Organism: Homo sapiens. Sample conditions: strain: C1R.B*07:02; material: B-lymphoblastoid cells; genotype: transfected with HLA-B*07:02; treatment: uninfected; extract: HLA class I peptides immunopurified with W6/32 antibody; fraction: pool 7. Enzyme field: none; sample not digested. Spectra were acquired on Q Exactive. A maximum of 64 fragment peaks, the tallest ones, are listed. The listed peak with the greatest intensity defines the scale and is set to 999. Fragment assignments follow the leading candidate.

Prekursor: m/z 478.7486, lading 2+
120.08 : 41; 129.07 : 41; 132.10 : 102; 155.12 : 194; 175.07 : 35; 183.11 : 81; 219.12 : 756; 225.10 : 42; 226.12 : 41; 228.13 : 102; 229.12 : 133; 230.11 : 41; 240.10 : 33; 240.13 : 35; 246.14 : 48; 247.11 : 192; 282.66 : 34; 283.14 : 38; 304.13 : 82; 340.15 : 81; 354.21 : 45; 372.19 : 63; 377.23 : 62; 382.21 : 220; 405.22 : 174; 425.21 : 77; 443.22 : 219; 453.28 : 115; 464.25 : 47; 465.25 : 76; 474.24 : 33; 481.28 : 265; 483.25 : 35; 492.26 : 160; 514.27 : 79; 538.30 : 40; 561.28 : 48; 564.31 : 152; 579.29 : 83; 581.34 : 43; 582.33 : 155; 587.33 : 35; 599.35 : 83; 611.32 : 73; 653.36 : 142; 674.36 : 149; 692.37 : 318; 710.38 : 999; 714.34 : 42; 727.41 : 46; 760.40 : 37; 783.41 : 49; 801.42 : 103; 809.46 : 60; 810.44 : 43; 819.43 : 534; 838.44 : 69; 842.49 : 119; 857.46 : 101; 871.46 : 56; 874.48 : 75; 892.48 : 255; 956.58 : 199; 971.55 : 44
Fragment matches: y1 (132.10) | internal SS (175.07) | b2-CH4SO (183.11) | a2 (219.12) | internal HS (225.10) | b3-CH4SO (240.13) | b2 (247.11) | b3 (304.13) | internal GPLH (405.22) | y4-H2O (425.21) | y4 (443.22) | b5 (514.27) | y5-H2O (538.30) | y6 (653.36) | b7-CH4SO (674.36) | y7-H2O (692.37) | y7 (710.38)
Candidate: M(+15.99)VGPLHSSL
Confidence: confident
Modifications: oxidation on M1 | Explained intensity: 44% | Protein: Neurogenic locus notch homolog protein 1 (NOTCH1, P46531) | Location: 2346-2354 | Measured neutral mass: 955.483 Da | Residues whose order the peaks leave open: M1-V2, P4-L5, H6-S8